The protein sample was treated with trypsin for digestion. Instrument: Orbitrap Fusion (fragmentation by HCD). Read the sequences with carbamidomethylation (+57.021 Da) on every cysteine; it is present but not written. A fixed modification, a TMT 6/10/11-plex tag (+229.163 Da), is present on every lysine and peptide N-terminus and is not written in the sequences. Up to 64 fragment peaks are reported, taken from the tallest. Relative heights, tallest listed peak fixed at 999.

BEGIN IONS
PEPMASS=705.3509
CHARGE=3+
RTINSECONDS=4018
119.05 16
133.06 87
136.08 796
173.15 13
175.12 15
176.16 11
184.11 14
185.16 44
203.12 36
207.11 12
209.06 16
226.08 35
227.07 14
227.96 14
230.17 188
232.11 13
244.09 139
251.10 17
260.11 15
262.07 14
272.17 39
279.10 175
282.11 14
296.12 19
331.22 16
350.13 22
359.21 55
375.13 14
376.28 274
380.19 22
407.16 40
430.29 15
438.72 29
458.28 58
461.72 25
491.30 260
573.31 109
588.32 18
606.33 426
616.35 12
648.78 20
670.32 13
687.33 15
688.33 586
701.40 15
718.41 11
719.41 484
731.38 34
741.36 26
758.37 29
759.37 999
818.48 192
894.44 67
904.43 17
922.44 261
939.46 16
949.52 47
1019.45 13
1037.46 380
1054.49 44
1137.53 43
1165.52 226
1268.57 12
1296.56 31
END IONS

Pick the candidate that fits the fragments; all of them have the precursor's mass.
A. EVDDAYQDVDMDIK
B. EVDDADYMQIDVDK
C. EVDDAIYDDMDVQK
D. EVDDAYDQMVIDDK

(D)

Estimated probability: 0.99
Assignments:
ion	m/z
imm. Y	136.08
whole tag	230.17
internal QM-CO	232.11
internal DQ	244.09
internal YD-CO	251.10
internal QM	260.11
internal YD	279.10
a1	331.22
internal DAY	350.13
b1	359.21
internal DQM	375.13
y1	376.28
internal YDQ	407.16
a2	430.29
b2	458.28
y2	491.30
b3	573.31
y3-H2O	588.32
y3	606.33
b4-H2O	670.32
b4	688.33
y4-H2O	701.40
y4	719.41
a5	731.38
b5-H2O	741.36
b5	759.37
y5	818.48
a6	894.44
b6-H2O	904.43
b6	922.44
y6	949.52
b7-H2O	1019.45
b7	1037.46
a8	1137.53
b8	1165.52
a9	1268.57
b9	1296.56